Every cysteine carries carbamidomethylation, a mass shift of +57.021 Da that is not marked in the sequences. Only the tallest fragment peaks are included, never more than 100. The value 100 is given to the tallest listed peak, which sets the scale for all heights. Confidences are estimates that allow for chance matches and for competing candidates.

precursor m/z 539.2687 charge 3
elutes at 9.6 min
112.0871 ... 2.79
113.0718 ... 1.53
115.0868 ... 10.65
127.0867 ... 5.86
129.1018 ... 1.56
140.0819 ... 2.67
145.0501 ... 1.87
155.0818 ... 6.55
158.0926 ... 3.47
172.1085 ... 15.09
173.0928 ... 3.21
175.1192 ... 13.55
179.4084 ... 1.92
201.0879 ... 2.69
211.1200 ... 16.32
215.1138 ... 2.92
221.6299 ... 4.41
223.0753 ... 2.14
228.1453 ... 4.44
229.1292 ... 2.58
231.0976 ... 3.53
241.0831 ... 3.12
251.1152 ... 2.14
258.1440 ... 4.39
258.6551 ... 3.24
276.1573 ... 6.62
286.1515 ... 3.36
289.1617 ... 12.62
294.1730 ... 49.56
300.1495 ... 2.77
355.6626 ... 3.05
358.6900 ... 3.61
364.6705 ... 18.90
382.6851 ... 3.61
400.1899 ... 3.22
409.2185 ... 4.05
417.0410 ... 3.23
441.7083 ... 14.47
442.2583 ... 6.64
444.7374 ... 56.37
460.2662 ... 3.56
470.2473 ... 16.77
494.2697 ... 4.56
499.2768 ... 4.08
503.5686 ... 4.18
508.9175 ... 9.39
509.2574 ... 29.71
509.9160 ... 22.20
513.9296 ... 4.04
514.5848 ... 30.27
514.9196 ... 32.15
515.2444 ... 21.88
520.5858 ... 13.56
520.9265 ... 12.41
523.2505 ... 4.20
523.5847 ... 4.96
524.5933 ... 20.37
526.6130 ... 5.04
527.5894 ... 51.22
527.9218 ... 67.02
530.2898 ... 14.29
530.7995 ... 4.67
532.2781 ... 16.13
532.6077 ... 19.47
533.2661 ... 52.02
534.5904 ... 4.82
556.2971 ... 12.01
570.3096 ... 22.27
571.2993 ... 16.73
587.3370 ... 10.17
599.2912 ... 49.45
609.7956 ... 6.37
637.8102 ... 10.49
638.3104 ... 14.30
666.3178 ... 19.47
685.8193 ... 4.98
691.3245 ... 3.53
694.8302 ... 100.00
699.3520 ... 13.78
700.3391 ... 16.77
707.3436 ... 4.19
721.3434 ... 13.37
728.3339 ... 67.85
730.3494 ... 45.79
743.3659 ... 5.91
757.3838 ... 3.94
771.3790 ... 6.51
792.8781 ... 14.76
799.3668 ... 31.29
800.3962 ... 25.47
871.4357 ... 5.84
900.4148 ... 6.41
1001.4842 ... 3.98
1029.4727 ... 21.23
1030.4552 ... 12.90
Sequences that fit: {"GR[+14.0157]GGGAEEATEAGR[+14.0157]GGR": "90%"}
Formula: C62H106N26O25 | Calculated monoisotopic mass: 1614.7822 Da | Backbone bonds with an ion: 12 of 16 | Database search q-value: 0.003 | Protein: Gamma-taxilin (TXLNG, Q9NUQ3) | Species: Homo sapiens | Observed mass: 1614.784 Da | Stretches of unproven order: G1-R2, G5-A6, G13-R14
Matched peaks: y15++ at 694.8302 | b8 at 728.3339 | y9++ at 444.7374 | parent-H2O+++ at 533.2661 | y6++ at 294.1730 | b7 at 599.2912 | b9 at 799.3668 | y10++ at 509.2574 | y8-NH3 at 800.3962 | y6-NH3 at 570.3096 | b11 at 1029.4727 | y14++ at 666.3178 | b8++ at 364.6705 | b6 at 470.2473 | a8 at 700.3391 | a7 at 571.2993 | b2-NH3 at 211.1200 | b10-H2O++ at 441.7083 | y13++ isotope at 638.3104 | y7-NH3 at 699.3520 | y1 at 175.1192 | b16++ at 721.3434 | y3 at 289.1617 | y13++ at 637.8102 | y6 at 587.3370 | y4-NH3 at 442.2583 | int AT-H2O at 155.0818 | y16-NH3++ at 771.3790 | b10 at 900.4148 | y9-NH3 at 871.4357 | y15-H2O++ at 685.8193 | b2 at 228.1453 | y4-NH3++ at 221.6299 | y5-NH3 at 499.2768 | y8++ at 409.2185 | y7++ at 358.6900 | int TE at 231.0976 | y1-NH3 at 158.0926 | y5++ at 258.6551 | b9++ at 400.1899 | int AT at 173.0928 | b8-H2O++ at 355.6626 | y2-NH3 at 215.1138 | Imm-R-NH3 at 112.0871 | b7++ at 300.1495 | int AE at 201.0879

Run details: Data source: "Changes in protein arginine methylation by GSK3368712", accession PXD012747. The material is from Homo sapiens. Protein digestion was performed with trypsin. Tandem mass spectra were obtained by HCD.